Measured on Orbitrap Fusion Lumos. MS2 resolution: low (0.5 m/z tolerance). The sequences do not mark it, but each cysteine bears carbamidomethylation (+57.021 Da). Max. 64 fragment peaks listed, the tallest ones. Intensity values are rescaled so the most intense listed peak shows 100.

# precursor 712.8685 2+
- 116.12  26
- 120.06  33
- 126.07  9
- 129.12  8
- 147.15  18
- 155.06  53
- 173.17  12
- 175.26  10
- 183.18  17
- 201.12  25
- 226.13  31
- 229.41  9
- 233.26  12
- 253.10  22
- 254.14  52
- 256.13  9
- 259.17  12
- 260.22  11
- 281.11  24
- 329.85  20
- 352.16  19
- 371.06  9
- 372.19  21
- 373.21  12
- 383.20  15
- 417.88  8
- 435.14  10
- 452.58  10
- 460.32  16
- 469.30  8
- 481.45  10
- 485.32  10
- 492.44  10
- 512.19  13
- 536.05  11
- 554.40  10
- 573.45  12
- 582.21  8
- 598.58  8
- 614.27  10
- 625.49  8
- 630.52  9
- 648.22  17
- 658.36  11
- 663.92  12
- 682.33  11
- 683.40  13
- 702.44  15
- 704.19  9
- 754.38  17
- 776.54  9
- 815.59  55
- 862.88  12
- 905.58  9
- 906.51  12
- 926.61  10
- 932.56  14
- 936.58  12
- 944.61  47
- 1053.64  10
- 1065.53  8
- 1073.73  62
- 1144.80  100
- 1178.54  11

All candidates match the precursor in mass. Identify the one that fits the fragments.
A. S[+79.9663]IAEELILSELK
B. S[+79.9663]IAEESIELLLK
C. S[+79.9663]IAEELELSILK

Candidate C.

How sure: high
Marked peaks:
- 147.15: y1
- 260.22: y2
- 460.32: y4
- 573.45: y5
- 702.44: y6
- 815.59: y7
- 944.61: y8
- 1073.73: y9
- 1144.80: y10
- 281.11: b2
- 352.16: b3
- 129.12: y1-18
- 926.61: y8-18
- 183.18: b2-98
- 254.14: b3-98
- 383.20: b4-98
- 512.19: b5-98
- 754.38: b7-98
- 253.10: a2
- 582.21: a5
- 663.92: parent-98^2
- 704.19: parent-18^2